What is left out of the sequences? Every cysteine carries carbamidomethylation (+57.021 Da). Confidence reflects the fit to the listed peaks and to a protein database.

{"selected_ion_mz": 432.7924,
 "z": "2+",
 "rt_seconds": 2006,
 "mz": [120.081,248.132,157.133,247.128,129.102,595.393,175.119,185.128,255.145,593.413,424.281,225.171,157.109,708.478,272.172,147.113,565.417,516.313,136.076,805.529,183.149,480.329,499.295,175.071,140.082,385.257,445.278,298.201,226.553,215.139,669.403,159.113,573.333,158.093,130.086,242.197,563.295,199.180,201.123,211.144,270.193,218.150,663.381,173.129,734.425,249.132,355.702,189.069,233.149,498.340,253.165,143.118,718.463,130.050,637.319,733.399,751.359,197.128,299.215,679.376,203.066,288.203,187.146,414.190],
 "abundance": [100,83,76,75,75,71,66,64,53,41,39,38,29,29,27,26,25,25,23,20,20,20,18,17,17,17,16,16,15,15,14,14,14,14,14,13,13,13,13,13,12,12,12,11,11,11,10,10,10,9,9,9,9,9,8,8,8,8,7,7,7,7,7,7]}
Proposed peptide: RIPIIPR [0.99]
Formula: C40H73N13O8 | Monoisotopic mass: 863.5705 Da | Intensity explained: 33% | Bond coverage: 6 of 6 | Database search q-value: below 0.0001 | Species: Fervidobacterium pennivorans | Cleavage: one end was not made by the enzyme | Residues the ladder does not order: none
Assignments: 157.11 is y1-H2O; 158.09 is y1-NH3; 175.12 is y1; 242.20 is a2; 253.17 is b2-NH3; 255.15 is y2-NH3; 270.19 is b2; 272.17 is y2; 288.20 is b5-H2O++; 298.20 is y5++; 385.26 is y3; 424.28 is prec-NH3++; 480.33 is b4; 498.34 is y4; 565.42 is a5; 593.41 is b5; 595.39 is y5; 708.48 is y6

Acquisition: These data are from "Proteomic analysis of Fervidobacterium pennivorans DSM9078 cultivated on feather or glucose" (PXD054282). The analysed material came from Fervidobacterium pennivorans DSM 9078. Recorded for this sample: strain: DSM 9078; genome: CP003260. Digested with trypsin. Instrument of acquisition: Orbitrap Exploris 480.